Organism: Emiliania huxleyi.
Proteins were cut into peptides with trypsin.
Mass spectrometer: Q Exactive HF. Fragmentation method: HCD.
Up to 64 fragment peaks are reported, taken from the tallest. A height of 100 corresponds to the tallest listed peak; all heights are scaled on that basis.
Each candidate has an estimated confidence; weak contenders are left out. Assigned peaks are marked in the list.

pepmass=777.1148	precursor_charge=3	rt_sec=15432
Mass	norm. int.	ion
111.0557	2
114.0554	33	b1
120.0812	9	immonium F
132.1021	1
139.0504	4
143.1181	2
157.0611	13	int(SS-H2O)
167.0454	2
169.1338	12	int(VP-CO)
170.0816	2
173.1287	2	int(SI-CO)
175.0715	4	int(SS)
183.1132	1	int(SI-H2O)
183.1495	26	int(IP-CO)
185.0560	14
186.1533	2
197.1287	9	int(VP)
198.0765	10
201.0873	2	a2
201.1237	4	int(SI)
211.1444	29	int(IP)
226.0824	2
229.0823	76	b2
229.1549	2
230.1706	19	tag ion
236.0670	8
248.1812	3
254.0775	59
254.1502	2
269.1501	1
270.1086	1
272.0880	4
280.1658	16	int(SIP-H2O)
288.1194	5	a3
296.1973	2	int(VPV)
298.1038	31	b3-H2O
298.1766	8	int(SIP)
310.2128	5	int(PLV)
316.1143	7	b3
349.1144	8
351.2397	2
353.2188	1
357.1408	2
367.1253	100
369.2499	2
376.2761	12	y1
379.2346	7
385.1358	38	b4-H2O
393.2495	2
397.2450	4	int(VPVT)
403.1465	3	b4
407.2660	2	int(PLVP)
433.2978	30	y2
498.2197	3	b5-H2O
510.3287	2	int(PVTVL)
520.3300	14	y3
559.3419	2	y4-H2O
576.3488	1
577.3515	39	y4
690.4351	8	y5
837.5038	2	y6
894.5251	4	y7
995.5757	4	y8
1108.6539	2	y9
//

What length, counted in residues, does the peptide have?
21 amino acid residues.

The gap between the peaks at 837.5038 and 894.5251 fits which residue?
The gap is 57.0213, which matches glycine (G), residue mass 57.0215.

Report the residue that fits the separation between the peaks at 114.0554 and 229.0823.
The two peaks differ by 115.0269; this matches aspartate (D), residue mass 115.0269.

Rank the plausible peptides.
[Acetyl]-ADSSIPLVPVTVLTGFLGSGK[TMT6plex]
Conf.: secure